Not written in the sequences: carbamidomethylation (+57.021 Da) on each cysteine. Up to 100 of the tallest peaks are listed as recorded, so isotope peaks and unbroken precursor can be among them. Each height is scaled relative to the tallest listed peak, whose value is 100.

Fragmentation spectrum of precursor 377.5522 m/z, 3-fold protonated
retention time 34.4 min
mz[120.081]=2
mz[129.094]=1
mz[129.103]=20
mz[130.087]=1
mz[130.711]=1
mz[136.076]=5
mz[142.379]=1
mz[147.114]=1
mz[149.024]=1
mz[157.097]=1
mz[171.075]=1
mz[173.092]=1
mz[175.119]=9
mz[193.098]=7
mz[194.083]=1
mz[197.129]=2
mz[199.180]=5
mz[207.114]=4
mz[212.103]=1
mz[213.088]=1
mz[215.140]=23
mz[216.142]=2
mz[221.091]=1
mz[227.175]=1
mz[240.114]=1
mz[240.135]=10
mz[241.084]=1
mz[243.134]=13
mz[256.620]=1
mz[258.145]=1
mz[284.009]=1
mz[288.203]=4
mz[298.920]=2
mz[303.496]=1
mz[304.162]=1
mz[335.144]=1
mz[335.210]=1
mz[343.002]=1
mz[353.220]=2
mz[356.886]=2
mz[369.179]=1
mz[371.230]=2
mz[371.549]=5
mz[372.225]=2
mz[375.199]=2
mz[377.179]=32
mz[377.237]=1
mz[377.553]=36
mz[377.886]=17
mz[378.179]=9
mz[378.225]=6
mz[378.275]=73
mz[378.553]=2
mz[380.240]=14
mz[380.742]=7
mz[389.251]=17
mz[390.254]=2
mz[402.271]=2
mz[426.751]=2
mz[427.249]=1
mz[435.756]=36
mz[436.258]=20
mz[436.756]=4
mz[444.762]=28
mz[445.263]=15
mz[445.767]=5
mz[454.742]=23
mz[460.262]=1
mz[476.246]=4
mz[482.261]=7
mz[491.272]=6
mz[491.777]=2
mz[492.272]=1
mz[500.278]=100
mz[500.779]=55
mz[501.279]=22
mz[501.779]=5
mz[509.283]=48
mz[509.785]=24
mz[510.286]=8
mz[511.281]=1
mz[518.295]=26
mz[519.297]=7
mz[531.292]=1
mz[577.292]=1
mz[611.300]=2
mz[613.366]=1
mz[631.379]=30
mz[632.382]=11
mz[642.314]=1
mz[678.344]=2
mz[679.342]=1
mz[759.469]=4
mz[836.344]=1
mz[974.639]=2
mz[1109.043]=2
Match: LEEKLETLR (medium, 75%); IEEKLETIR (very low, 20%)
Neutral mass: 1129.635 Da
Matched peaks, assuming the first:
  175.119 y1
  215.140 a2
  216.142 a2 isotope
  240.135 int(EK-H2O)
  243.134 b2
  258.145 int(EK)
  288.203 y2
  353.220 int(EKL-H2O)
  371.230 int(EKL)
  371.549 p-H2O 3+
  372.225 y3-NH3
  377.553 p 3+
  377.886 p 3+ isotope
  380.240 y6 2+
  380.742 y6 2+ isotope
  389.251 y3
  390.254 y3 isotope
  435.756 y7-H2O 2+
  436.258 y7-H2O 2+ isotope
  436.756 y7-H2O 2+ 2nd isotope
  444.762 y7 2+
  445.263 y7 2+ isotope
  445.767 y7 2+ 2nd isotope
  482.261 b4-H2O
  500.278 b4
  501.279 b4 isotope
  509.283 y8 2+
  509.785 y8 2+ isotope
  510.286 y8 2+ 2nd isotope
  518.295 y4
  519.297 y4 isotope
  631.379 y5
  632.382 y5 isotope
  759.469 y6

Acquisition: Sample organism: Homo sapiens. Peptides were fragmented with HCD.